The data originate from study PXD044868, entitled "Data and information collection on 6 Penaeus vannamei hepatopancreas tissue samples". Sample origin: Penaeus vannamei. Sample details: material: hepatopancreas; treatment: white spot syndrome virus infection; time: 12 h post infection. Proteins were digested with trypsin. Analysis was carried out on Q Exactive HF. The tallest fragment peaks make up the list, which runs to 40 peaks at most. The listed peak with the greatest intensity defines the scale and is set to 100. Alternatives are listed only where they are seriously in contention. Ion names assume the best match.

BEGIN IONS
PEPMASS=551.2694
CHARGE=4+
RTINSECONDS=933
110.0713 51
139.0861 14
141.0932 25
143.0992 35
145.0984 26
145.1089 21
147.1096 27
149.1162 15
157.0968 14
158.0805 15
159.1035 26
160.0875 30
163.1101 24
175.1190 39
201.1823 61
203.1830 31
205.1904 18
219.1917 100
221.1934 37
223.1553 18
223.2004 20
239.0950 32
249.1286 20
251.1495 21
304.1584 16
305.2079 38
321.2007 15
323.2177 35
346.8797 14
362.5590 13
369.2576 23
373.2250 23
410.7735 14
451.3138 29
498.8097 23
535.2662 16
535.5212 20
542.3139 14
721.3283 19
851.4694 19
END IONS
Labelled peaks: 175.12 [y1], 721.33 [y6], 369.26 [b1 2+], 110.07 [immonium H]
Putative peptide: [iTRAQ8plex]-K[iTRAQ8plex]M[Oxidation]HQC[Carbamidomethyl]GDGTC[Carbamidomethyl]IDR
Probability: 30%
Other candidates: n/a
Precursor neutral mass: 2201.048 Da